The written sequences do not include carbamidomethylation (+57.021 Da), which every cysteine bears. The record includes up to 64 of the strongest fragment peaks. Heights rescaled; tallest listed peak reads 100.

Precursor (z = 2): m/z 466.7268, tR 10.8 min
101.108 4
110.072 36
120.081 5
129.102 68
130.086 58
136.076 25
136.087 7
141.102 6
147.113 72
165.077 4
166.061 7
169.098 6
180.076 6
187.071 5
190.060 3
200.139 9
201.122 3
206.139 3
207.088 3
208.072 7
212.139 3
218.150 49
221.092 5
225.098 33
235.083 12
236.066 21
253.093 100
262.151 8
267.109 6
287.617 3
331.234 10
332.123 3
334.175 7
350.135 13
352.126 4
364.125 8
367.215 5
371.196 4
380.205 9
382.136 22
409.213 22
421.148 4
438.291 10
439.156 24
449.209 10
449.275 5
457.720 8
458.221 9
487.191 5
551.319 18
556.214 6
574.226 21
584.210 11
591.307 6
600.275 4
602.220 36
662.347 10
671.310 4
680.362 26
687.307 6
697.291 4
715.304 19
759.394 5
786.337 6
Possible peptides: {"DHEGYLAK": "99%"}
Modifications: none
Elemental formula: C41H61N11O14
Monoisotopic mass: 931.4399 Da
Explained intensity: 83%
Measured neutral mass: 931.439 Da
Residues the ladder does not order: none
Peak identities:
* 101.108 = imm. K
* 110.072 = imm. H
* 129.102 = y1-H2O
* 130.086 = y1-NH3
* 136.076 = imm. Y
* 147.113 = y1
* 187.071 = EG internal
* 200.139 = y2-H2O
* 201.122 = y2-NH3
* 218.150 = y2
* 221.092 = GY internal
* 225.098 = a2
* 235.083 = b2-H2O
* 253.093 = b2
* 267.109 = HE internal
* 331.234 = y3
* 332.123 = EGY-H2O internal
* 334.175 = GYL internal
* 350.135 = EGY internal
* 364.125 = b3-H2O
* 382.136 = b3
* 409.213 = y7 2+
* 421.148 = b4-H2O
* 439.156 = b4
* 457.720 = parent-H2O 2+
* 458.221 = parent-H2O 2+ iso1
* 487.191 = HEGY internal
* 551.319 = y5
* 574.226 = a5
* 584.210 = b5-H2O
* 602.220 = b5
* 662.347 = y6-H2O
* 680.362 = y6
* 687.307 = a6
* 697.291 = b6-H2O
* 715.304 = b6
* 786.337 = b7

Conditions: Digestion of the proteins employed trypsin. Acquisition: HCD on Q Exactive HF.